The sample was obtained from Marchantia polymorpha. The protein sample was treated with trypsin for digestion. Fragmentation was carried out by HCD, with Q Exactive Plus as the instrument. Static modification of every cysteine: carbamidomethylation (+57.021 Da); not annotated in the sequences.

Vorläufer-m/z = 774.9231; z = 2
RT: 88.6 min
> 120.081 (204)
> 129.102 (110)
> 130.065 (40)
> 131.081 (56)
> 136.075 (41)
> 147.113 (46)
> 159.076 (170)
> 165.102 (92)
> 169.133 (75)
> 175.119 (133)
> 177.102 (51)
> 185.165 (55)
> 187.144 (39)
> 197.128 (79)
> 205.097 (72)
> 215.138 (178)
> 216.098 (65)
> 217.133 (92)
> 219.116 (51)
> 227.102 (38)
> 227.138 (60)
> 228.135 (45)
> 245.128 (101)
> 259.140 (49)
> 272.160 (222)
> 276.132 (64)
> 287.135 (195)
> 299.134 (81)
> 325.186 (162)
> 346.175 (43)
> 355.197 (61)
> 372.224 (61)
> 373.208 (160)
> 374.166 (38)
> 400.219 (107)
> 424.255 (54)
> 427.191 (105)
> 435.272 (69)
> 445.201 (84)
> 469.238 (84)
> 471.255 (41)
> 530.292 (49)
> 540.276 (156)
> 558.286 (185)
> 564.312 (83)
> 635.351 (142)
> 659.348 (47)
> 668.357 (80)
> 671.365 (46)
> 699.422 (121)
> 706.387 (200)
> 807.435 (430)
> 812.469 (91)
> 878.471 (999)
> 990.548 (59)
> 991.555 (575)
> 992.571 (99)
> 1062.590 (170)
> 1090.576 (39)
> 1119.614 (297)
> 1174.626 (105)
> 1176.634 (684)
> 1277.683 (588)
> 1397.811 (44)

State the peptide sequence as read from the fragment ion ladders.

The precursor ion at m/z 774.9231 carries charge 2+, so its neutral mass is 1547.832 Da.

Here is the y series, read from the C-terminus and starting from water plus a proton (19.018):
y1 175.119: +156.101 = R
y3 435.272: +260.153 = a gap that may be F + L/I (this step gives no order)
y4 564.312: +129.040 = E
y5 635.351: +71.039 = A
y6 706.387: +71.036 = A
y7 807.435: +101.048 = T
y8 878.471: +71.036 = A
y9 991.555: +113.084 = L/I
y10 1062.590: +71.035 = A
y11 1119.614: +57.024 = G
y12 1176.634: +57.020 = G
y13 1277.683: +101.049 = T
Subtracting the last y ion from MH+: 271.16 = an unresolved gap

b series read N-terminus first; origin at a proton (1.007):
b2 159.076: +158.069 = a gap that may be A + S, or G + T (this step gives no order)
b3 272.160: +113.084 = L/I
b4 373.208: +101.048 = T
b 558.286: +185.078 = a gap that may be A + N, or G + Q (this step gives no order)
b 671.365: +113.079 = L/I

That gives (158.069 Da)LTGGALATAAE(260.153 Da)R; these steps do not settle the rest. Any L could be I.

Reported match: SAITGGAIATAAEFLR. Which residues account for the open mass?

Gap 158.069 -> SA (158.069)
Gap 260.153 -> FL (260.152)
Whole peptide: calculated 1547.831 Da, measured 1547.832.

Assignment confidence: 0.99
Fragment annotation: 878.471 is y(8), 1176.634 is y(12), 1277.683 is y(13), 991.555 is y(9), 807.435 is y(7), 1119.614 is y(11), 272.160 is b(3), 120.081 is immonium F, 706.387 is y(6), 287.135 is int. TGGA, 558.286 is b(7), 215.138 is int. IT, 159.076 is b(2), 1062.590 is y(10), 373.208 is b(4), 540.276 is b(7)-18, 635.351 is y(5), 175.119 is y(1), 469.238 is b(6)-18, 564.312 is y(4), 197.128 is int. IT-18, 435.272 is y(3), 216.098 is int. TGG, 355.197 is b(4)-18, 131.081 is a(2), 530.292 is a(7), 671.365 is b(8), 187.144 is int. IT-28